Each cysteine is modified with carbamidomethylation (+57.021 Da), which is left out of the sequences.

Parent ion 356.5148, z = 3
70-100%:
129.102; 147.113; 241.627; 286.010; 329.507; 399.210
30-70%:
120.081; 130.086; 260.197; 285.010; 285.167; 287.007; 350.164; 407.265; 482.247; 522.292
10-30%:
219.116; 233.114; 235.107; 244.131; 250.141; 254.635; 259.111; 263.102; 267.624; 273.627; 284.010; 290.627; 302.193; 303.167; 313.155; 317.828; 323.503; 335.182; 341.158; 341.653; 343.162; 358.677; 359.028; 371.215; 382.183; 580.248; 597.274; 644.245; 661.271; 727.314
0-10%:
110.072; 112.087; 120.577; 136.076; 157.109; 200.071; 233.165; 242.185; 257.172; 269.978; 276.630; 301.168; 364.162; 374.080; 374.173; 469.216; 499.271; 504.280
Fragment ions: y1 at 147.113 | y2 at 260.197 | y3 at 407.265 | y4 at 522.292 | b2 at 285.167 | b3 at 399.210 | b4²⁺ at 273.627 | b5 at 661.271 | y1-H2O at 129.102 | y1-NH3 at 130.086 | y2-H2O at 242.185 | y4-H2O at 504.280 | b3-NH3 at 382.183 | b4-CH4SO at 482.247 | b5-CH4SO at 597.274 | b5-NH3 at 644.245 | a2 at 257.172 | a3 at 371.215 | prec-CH4SO³⁺ at 335.182 | R-NH3 immonium at 112.087 | F immonium at 120.081
Ranked matches:
#1 RQNM[+15.9949]DFLK (0.99)
Chemical formula: C45H74N14O14S
Monoisotopic mass: 1066.5230 Da
Precursor mass error: -0.4 ppm
Share of listed intensity explained: 46%
Neutral mass: 1066.523 Da
Order taken from the database: R1-Q2

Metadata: The origin of the sample is Homo sapiens. Proteolytic enzyme: trypsin. Method used for fragmentation: HCD.